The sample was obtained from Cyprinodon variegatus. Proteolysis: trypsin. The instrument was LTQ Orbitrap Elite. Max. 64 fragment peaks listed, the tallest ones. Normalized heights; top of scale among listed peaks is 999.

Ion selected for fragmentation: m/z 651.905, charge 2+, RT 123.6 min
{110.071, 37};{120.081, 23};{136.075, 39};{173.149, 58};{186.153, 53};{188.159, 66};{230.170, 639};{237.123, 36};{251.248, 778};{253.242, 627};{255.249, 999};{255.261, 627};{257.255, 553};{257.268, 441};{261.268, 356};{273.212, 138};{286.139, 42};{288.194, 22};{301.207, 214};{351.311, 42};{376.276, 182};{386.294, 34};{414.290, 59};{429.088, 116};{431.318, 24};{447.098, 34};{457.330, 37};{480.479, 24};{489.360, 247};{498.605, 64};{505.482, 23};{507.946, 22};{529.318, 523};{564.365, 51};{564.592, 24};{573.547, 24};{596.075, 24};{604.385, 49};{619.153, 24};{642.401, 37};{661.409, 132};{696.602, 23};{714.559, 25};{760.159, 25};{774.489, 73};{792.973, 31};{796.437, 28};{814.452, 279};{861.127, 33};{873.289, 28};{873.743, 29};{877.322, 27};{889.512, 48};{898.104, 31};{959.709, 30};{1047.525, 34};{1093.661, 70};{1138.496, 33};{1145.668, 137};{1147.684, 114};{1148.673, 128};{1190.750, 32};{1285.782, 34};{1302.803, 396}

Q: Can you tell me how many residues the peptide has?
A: Residue count: 8.

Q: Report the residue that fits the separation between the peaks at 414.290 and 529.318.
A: It works out to 115.028, which fits aspartate (D) (residue mass 115.027).

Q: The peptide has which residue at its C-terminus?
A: Lysine (K)

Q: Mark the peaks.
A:
230.170  tag ion
273.212  a(1)
286.139  int. DIG
301.207  b(1)
376.276  y(1)
386.294  a(2)
414.290  b(2)
489.360  y(2)
529.318  b(3)
604.385  y(3)
642.401  b(4)
661.409  y(4)
774.489  y(5)
796.437  b(6)-H2O
814.452  b(6)
889.512  y(6)
1302.803  parent

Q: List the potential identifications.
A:
1. [TMT6plex]-ALDIGDLK[TMT6plex] - 99%